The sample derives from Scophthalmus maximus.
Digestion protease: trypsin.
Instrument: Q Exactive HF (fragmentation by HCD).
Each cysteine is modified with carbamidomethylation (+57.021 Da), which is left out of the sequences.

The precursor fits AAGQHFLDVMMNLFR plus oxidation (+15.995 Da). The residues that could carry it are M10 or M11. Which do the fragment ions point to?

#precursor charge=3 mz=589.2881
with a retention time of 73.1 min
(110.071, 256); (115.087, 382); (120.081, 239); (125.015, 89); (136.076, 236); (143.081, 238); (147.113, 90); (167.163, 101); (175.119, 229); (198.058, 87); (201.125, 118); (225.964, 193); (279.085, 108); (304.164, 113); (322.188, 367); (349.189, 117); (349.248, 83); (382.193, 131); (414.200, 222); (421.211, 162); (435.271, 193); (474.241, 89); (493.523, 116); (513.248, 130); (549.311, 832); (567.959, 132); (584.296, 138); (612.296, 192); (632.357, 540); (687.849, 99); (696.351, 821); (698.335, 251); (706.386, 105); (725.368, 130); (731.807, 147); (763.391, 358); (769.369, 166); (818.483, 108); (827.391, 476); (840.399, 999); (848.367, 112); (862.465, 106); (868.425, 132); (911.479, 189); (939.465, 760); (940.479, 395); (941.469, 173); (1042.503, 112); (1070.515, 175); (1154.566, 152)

y5 at 696.351 and b10 at 1070.515 will fit M11 but will not fit M10. The position is M11, as in AAGQHFLDVMM[Oxidation]NLFR.

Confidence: 0.99
Identified fragments: y1 = 175.119, y2 = 322.188, y3 = 435.271, y4 = 549.311, y5 = 696.351, y6 = 827.391, y6++ = 414.200, y9 = 1154.566, b2 = 143.081, b6 = 612.296, b7 = 725.368, b8 = 840.399, b9 = 939.465, b10 = 1070.515, y6-CH4SO = 763.391, y7-CH4SO = 862.465, a2 = 115.087, a6 = 584.296, a9 = 911.479, precursor-CH4SO+++ = 567.959, internal MM[Oxidation] = 279.085, internal HFLD = 513.248, H immonium = 110.071, F immonium = 120.081